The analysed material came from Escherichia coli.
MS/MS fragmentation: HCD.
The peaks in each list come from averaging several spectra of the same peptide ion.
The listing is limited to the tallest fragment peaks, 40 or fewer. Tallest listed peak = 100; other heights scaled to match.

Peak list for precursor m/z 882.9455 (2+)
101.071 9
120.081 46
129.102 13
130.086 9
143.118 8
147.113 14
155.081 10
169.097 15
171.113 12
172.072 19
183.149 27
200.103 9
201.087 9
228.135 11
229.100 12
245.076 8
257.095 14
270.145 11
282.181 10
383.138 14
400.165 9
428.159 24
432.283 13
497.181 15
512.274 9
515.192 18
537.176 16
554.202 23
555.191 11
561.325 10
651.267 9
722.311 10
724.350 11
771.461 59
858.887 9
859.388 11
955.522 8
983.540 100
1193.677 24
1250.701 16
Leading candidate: C[Pyro-carbamidomethyl]IGNSGPLPDPIETAIK (confident, 99%)
PTMs: cyclised carbamidomethylation on C1
Monoisotopic mass: 1763.8764 Da
Matched intensity: 65%
Protein: Aconitate hydratase A (acnA, P25516)
Protein positions: 504-520
Protein's organism: Escherichia coli
Ion assignments:
147.11	y1
432.28	y4
561.33	y5
771.46	y7
983.54	y9
1193.68	y11
1250.70	y12
257.10	b2
428.16	b4
515.19	b5
129.10	y1-H2O
130.09	y1-NH3
497.18	b5-H2O
554.20	b6-H2O
555.19	b6-NH3
229.10	a2
400.17	a4
143.12	int. IG-CO
155.08	int. GP
171.11	int. IG
172.07	int. GN
512.27	int. PIETA